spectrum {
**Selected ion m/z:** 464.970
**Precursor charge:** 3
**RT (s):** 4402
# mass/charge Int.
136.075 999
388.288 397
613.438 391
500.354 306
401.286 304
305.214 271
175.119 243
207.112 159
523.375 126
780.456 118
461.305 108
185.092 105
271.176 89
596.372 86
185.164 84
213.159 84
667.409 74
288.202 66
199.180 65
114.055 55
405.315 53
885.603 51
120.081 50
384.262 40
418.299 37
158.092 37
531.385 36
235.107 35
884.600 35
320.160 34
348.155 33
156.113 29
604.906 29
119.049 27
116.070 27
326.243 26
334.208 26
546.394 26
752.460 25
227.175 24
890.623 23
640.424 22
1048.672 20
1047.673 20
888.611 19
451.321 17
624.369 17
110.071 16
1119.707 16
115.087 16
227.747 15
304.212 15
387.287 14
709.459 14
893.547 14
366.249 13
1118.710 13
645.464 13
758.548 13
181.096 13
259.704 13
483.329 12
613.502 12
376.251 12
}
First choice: [Acetyl]-AAYK[TMTpro]LVLIR
Estimated probability: 0.99
Theoretical neutral mass: 1391.8825 Da
Share of listed intensity explained: 78%
Cleavages seen: 8 of 8
Order taken from the database: none
Peak annotations: 175.119 y1 | 288.202 y2 | 401.286 y3 | 500.354 y4 | 613.438 y5 | 523.375 y6++ | 604.906 y7++ | 640.424 y8++ | 114.055 b1 | 185.092 b2 | 348.155 b3 | 780.456 b4 | 893.547 b5 | 158.092 y1-NH3 | 271.176 y2-NH3 | 384.262 y3-NH3 | 483.329 y4-NH3 | 320.160 a3 | 752.460 a4 | 185.164 internal LV-CO | 199.180 internal LI-CO | 207.112 internal AY-CO | 213.159 internal LV | 227.175 internal LI | 235.107 internal AY | 326.243 internal LVL | 546.394 internal K[TMTpro]L | 596.372 internal YK[TMTpro] | 645.464 internal K[TMTpro]LV | 667.409 internal AYK[TMTpro] | 709.459 internal YK[TMTpro]L | 758.548 internal K[TMTpro]LVL | 136.075 Imm-Y | 305.214 cleaved tag

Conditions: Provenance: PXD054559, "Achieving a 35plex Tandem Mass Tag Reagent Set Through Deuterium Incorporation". Sample from Homo sapiens. Sample details: material: cells. The protease here was trypsin. Fragmentation: HCD.